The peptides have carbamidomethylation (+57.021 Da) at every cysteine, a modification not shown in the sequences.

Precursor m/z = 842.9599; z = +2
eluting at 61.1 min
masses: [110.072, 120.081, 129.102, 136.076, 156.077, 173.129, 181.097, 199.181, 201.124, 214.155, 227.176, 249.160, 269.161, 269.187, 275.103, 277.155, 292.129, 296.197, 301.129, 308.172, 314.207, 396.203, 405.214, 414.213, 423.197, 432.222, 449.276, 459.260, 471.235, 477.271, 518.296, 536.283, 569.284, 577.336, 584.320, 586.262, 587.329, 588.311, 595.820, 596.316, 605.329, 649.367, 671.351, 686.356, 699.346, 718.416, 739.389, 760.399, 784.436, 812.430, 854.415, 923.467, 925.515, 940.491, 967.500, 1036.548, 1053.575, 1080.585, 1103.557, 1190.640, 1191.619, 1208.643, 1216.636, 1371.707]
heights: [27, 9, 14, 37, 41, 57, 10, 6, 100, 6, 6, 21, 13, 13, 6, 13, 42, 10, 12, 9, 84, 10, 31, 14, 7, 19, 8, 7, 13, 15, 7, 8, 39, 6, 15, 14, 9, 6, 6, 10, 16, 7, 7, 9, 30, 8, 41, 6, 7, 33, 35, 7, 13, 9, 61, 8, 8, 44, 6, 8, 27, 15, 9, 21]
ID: SLLYQILDGIHYLH [firm]
Modified residues: none | Theoretical neutral mass: 1683.8984 Da | Mass error: +4.0 ppm | Share of listed intensity explained: 78% | Cleavages seen: 11 of 13 | Neutral mass: 1683.905 Da | Stretches of unproven order: S1-L2, G9-I10
Peak identities:
y1 156.077
y2 269.161
y3 432.222
y4 569.284
y6 739.389
y7 854.415
y8 967.500
y9 1080.585
y10 1208.643
y11 1371.707
y11^2 686.356
b2 201.124
b3 314.207
b4 477.271
b5 605.329
b6 718.416
y3-H2O 414.213
y10-H2O 1190.640
y10-NH3 1191.619
y10-H2O^2 595.820
y10-NH3^2 596.316
b3-H2O 296.197
b4-H2O 459.260
a2 173.129
a4 449.276
a5 577.336
internal-LL-CO 199.181
internal-LL 227.176
internal-LY-CO 249.160
internal-LY 277.155
internal-YQ 292.129
internal-HY 301.129
internal-GIH 308.172
internal-LYQ 405.214
internal-DGIH 423.197
internal-GIHY 471.235
internal-LLYQ 518.296
immonium H 110.072
immonium Y 136.076

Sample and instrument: Sample from Homo sapiens. The peptide ions were fragmented by HCD.